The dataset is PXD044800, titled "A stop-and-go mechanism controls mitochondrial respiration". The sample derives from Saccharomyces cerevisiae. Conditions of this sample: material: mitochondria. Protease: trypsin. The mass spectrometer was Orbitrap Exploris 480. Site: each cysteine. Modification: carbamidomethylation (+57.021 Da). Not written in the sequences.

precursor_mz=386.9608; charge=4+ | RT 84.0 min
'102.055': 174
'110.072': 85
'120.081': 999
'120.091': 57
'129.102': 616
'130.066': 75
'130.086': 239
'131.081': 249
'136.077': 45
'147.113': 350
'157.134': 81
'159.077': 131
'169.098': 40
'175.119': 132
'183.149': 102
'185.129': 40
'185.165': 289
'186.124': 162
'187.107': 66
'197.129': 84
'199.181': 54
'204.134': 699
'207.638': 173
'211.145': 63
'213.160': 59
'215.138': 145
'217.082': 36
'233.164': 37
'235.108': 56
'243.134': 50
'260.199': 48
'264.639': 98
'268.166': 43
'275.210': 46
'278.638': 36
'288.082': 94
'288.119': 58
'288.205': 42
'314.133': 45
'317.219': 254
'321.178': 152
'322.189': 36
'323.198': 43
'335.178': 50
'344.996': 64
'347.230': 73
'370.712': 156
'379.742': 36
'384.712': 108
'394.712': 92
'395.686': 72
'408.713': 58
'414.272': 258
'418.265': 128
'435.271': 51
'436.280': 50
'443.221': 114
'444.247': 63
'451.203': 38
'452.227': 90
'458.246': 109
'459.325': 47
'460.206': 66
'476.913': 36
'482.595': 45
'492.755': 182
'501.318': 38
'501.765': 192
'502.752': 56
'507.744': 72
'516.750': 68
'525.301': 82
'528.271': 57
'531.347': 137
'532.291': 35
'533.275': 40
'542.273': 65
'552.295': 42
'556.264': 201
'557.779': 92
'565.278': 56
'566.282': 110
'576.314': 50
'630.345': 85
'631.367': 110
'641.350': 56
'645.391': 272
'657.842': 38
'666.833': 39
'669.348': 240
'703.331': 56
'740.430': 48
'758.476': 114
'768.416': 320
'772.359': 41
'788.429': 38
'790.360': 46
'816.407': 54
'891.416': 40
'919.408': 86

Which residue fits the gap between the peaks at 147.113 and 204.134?
The interval measures 57.021 and matches glycine (G), residue mass 57.021.

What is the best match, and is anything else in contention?
VIFRDHFSEPLGK (99%)

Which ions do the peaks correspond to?
102.055 -> imm E | 110.072 -> imm H | 120.081 -> imm F | 129.102 -> y1-H2O | 130.086 -> y1-NH3 | 147.113 -> y1 | 183.149 -> internal-PL-CO | 185.165 -> a2 | 186.124 -> y2-H2O | 187.107 -> y2-NH3 | 204.134 -> y2 | 207.638 -> y4++ | 211.145 -> internal-PL | 213.160 -> b2 | 217.082 -> internal-SE | 235.108 -> internal-FS | 268.166 -> internal-PLG | 314.133 -> internal-SEP | 317.219 -> y3 | 384.712 -> b6++ | 414.272 -> y4 | 458.246 -> b7++ | 482.595 -> y12+++ | 492.755 -> b8-H2O++ | 501.765 -> b8++ | 525.301 -> y5-H2O | 532.291 -> internal-IFRD | 556.264 -> internal-FRDH | 566.282 -> b9++ | 630.345 -> y6 | 657.842 -> y11-H2O++ | 666.833 -> y11++ | 768.416 -> b6

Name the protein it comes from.
Mitochondrial GTP/GDP carrier protein 1 (GGC1, P38988), residues 54 to 66.